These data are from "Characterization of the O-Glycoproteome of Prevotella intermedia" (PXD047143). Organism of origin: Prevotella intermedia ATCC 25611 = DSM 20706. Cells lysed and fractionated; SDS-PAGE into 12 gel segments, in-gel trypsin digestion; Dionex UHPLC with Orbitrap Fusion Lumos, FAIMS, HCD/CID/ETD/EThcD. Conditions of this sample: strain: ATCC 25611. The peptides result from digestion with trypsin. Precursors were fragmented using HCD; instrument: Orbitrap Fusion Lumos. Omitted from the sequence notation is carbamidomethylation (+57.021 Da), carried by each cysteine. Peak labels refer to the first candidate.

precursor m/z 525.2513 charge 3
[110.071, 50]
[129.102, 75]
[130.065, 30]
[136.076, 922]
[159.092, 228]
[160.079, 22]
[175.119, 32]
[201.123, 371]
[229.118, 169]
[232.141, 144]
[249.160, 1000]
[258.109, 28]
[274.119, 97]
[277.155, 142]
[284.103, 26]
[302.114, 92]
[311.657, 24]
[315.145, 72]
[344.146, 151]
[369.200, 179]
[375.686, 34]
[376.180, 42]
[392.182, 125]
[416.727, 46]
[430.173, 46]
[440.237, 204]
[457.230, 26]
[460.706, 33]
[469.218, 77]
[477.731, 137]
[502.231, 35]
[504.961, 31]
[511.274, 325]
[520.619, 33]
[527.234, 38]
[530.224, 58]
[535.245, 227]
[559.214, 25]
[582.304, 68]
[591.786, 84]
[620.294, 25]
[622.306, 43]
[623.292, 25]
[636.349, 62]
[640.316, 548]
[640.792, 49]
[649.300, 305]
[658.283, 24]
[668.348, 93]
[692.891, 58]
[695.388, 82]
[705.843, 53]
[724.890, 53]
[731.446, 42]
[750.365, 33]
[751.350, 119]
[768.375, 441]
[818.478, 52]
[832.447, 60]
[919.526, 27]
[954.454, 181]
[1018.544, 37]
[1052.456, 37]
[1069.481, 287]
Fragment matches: 175.119 [y1+ +R], 232.141 [y2+ +G], 369.200 [y3+ +H], 440.237 [y4+ +A], 511.274 [y5+ +A], 640.316 [y6+ +E], 768.375 [y7+ +Q], 954.454 [y8+ +W], 477.731 [y8++], 1069.481 [y9+ +D], 535.245 [y9++], 591.786 [y10++ +I], 649.300 [y11++ +D], 705.843 [y12++ +I], 277.155 [b2+ +YI], 392.182 [b3+ +D], 620.294 [b5+ +ID], 622.306 [y6-H2O+], 623.292 [y6-NH3+], 311.657 [y6-H2O++], 750.365 [y7-H2O+], 751.350 [y7-NH3+], 375.686 [y7-H2O++], 376.180 [y7-NH3++], 469.218 [y8-NH3++], 1052.456 [y9-NH3+], 640.792 [y11-NH3++], 249.160 [a2+], 201.123 [int ID-CO], 229.118 [int ID], 258.109 [int QE], 274.119 [int DW-CO], 302.114 [int DW], 315.145 [int WQ], 344.146 [int DID], 430.173 [int DWQ], 457.230 [int IDID], 530.224 [int DIDW], 559.214 [int DWQE], 110.071 [immonium H], 136.076 [immonium Y], 159.092 [immonium W]
Leading candidate: YIDIDWQEAAHGR, 99%
Modified residues: none; Monoisotopic mass: 1572.7321 Da; Explained intensity: 88%; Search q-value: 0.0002; Residues the ladder does not order: none